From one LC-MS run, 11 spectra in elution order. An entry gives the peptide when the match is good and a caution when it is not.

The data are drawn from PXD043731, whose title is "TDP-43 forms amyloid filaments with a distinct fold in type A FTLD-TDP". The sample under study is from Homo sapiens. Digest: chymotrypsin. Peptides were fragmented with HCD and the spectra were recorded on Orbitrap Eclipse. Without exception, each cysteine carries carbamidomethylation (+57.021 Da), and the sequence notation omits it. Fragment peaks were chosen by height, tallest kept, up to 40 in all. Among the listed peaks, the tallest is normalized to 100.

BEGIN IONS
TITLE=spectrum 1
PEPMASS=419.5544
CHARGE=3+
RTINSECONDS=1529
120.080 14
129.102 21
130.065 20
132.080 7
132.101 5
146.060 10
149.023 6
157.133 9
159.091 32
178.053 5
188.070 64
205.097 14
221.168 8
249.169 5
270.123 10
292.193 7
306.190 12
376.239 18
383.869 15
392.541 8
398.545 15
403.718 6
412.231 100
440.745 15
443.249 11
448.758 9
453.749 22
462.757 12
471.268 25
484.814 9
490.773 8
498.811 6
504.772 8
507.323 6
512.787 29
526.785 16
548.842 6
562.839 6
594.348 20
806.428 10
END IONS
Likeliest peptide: AIRRNPDTQW [0.99]
Peak assignments: 157.133 = a2, 159.091 = Imm-W, 205.097 = y1, 249.169 = b4++, 306.190 = b5++, 403.718 = b7-NH3++, 412.231 = b7++, 453.749 = b8-H2O++, 462.757 = b8++, 526.785 = b9++, 594.348 = b5-NH3, 806.428 = b7-NH3

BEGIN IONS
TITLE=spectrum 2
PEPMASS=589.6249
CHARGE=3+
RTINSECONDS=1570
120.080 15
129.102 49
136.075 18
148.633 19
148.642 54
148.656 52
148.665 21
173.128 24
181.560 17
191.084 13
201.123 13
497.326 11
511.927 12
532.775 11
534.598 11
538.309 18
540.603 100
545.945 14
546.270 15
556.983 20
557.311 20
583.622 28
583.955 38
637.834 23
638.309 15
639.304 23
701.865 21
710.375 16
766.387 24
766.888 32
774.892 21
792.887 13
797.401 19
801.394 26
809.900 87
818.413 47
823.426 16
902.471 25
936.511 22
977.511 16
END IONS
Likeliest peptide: MSEQSERPRGRISSF [0.90]
Peak assignments: 120.080 = Imm-F, 191.084 = a2, 538.309 = y9++, 545.945 = y14+++, 583.622 = p-H2O+++, 583.955 = p-NH3+++, 637.834 = y11-NH3++, 701.865 = y12-NH3++, 710.375 = y12++, 766.387 = y13-NH3++, 766.888 = y13-NH3++ isotope, 774.892 = y13++, 792.887 = b14-NH3++, 801.394 = b14++, 809.900 = y14-NH3++, 818.413 = y14++

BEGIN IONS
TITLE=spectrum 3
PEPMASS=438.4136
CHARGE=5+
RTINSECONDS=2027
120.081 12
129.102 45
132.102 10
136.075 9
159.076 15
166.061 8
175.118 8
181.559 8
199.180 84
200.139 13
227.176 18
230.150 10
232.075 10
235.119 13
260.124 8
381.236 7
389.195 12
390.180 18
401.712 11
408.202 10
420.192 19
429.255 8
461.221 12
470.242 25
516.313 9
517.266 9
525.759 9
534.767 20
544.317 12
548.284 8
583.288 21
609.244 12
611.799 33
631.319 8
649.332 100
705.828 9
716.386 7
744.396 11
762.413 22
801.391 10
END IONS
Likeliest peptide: LLPHGMEGMGPEHSSARPER [0.90]
Peak assignments: 175.118 = y1, 199.180 = a2, 227.176 = b2, 389.195 = y10+++, 401.712 = y7++, 408.202 = y11+++, 470.242 = y8++, 525.759 = y9-H2O++, 534.767 = y9++, 583.288 = y10++, 609.244 = PHGMEG internal, 611.799 = y11++, 705.828 = y13++

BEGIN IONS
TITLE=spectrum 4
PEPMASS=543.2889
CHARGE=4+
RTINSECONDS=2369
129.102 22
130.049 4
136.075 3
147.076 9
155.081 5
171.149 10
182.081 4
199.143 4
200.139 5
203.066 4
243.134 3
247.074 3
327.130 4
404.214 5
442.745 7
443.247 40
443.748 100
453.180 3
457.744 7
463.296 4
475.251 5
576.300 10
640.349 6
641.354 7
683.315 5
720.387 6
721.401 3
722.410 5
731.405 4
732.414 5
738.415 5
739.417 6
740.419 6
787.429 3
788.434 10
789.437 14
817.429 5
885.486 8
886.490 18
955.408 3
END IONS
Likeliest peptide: SDSKQHIEVLKESLTAKEQ [0.90]
Peak assignments: 130.049 = y1-NH3, 147.076 = y1, 203.066 = b2, 404.214 = y3, 475.251 = y4, 576.300 = y5, 683.315 = b6

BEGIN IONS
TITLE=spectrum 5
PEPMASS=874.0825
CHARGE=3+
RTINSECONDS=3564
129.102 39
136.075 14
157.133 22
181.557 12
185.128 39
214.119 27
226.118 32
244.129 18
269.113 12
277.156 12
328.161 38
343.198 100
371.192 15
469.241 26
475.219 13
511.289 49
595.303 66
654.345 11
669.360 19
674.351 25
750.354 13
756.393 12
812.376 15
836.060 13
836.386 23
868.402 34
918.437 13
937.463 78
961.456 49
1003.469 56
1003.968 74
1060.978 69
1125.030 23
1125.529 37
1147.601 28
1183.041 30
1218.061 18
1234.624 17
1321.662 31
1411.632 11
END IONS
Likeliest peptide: LAADKDGNVTCEREVPGPDCRFL picked at isotope +1 [0.90]
Peak assignments: 157.133 = a2, 185.128 = b2, 343.198 = a4, 371.192 = b4, 595.303 = y4, 812.376 = y21+++, 836.060 = y22+++, 868.402 = y14++, 961.456 = y8, 1003.469 = y17++, 1003.968 = b19-H2O++, 1060.978 = y18++, 1125.030 = y19++, 1125.529 = y19++ isotope, 1218.061 = y21++

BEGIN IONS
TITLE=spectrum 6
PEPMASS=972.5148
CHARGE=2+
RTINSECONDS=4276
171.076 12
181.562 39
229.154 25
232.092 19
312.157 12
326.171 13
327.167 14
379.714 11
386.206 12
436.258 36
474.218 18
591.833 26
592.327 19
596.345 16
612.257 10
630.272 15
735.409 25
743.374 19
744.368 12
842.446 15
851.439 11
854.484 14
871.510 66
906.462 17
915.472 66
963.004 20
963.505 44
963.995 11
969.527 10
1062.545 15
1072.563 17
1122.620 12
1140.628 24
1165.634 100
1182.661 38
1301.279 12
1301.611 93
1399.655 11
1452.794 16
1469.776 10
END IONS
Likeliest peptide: SGSLESSIPVDVARQREL picked at isotope +1 [0.90]
Peak assignments: 232.092 = b3, 312.157 = PVD internal, 327.167 = b4-H2O, 474.218 = b5, 591.833 = y10++, 630.272 = b7-H2O, 735.409 = y13++, 854.484 = y7-NH3, 871.510 = y7, 906.462 = b17++, 963.004 = p-H2O++, 963.505 = p-NH3++, 969.527 = y8-NH3, 1165.634 = y10-NH3, 1182.661 = y10, 1452.794 = y13-NH3

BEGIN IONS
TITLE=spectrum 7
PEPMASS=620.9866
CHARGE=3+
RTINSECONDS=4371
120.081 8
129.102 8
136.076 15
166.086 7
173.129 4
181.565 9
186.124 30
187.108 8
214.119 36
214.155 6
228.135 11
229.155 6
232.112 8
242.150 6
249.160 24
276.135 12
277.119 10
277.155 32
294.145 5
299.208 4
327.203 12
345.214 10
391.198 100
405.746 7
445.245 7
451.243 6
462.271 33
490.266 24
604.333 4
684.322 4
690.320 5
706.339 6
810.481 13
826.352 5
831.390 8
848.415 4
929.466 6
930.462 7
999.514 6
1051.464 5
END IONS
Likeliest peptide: HGPLDTSVEDPQLRSPL [0.60] or other [0.40]
Peak assignments: 228.135 = y4-NH3++, 229.155 = y2, 405.746 = y7++, 690.320 = b7-H2O, 810.481 = y7, 1051.464 = b10

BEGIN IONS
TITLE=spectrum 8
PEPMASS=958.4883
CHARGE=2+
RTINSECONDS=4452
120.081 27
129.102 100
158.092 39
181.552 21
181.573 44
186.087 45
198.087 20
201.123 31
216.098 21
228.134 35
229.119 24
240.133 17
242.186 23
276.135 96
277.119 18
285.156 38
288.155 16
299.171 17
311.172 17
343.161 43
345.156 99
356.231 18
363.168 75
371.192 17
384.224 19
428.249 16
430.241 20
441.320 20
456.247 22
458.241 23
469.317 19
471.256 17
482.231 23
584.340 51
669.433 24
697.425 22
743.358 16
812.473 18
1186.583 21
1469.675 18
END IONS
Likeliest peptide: LKGGIDINTCNQNGLNAL picked at isotope +1 [0.90]
Peak assignments: 242.186 = b2, 299.171 = y3-H2O, 356.231 = b4, 441.320 = a5, 469.317 = b5, 584.340 = b6, 669.433 = a7, 697.425 = b7, 743.358 = b14++, 1186.583 = b11

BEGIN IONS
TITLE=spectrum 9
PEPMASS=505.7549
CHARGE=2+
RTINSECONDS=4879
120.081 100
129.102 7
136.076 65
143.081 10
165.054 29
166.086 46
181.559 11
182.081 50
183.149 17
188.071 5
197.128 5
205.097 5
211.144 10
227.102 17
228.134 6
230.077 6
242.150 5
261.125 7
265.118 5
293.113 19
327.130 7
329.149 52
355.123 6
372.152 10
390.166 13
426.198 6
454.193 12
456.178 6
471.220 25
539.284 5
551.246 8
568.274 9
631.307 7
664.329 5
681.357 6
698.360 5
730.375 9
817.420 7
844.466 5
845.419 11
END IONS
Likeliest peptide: AAVDNPIFY picked at isotope +1 [0.99]
Peak assignments: 120.081 = Imm-F, 136.076 = Imm-Y, 143.081 = b2, 182.081 = y1, 183.149 = PI-CO internal, 211.144 = PI internal, 230.077 = DN internal, 242.150 = b3, 327.130 = DNP internal, 329.149 = y2, 426.198 = VDNP internal, 454.193 = b5-NH3, 471.220 = b5, 539.284 = y4, 551.246 = b6-NH3, 568.274 = b6, 664.329 = b7-NH3, 681.357 = b7

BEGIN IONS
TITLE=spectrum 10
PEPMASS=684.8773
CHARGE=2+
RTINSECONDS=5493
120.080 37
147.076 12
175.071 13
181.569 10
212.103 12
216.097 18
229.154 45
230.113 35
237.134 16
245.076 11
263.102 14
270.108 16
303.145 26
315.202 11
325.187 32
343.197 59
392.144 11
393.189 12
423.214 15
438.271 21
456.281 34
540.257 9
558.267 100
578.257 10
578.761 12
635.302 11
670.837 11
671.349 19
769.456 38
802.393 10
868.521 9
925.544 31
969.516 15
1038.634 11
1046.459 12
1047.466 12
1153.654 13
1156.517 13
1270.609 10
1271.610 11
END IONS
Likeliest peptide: NTDLGVGPIRDVL [0.90]
Peak assignments: 216.097 = b2, 769.456 = y7, 868.521 = y8, 925.544 = y9, 1038.634 = y10, 1153.654 = y11

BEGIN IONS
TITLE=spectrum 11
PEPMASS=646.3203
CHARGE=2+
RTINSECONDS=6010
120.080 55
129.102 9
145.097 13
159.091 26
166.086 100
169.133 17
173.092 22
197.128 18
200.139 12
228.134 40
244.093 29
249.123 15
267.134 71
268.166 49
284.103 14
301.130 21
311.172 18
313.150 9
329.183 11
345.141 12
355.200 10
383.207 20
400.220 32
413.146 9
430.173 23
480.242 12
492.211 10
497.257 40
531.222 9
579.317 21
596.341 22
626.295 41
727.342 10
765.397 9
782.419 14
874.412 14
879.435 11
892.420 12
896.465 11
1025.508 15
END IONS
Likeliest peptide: ATLNPVWNETF [0.99]
Peak assignments: 120.080 = Imm-F, 145.097 = a2, 159.091 = Imm-W, 166.086 = y1, 169.133 = PV-CO internal, 173.092 = b2, 197.128 = PV internal, 200.139 = LN-CO internal, 228.134 = LN internal, 244.093 = NE internal, 249.123 = y2-H2O, 267.134 = y2, 268.166 = b3-H2O, 301.130 = WN internal, 311.172 = NPV internal, 329.183 = TLN internal, 345.141 = NET internal, 383.207 = PVW internal, 400.220 = b4, 430.173 = WNE internal, 480.242 = b5-NH3, 492.211 = y4-H2O, 531.222 = WNET internal, 579.317 = b6-NH3, 596.341 = b6, 626.295 = PVWNE internal, 727.342 = PVWNET internal, 765.397 = b7-NH3, 782.419 = b7, 874.412 = y7-H2O, 879.435 = b8-NH3, 892.420 = y7, 896.465 = b8, 1025.508 = b9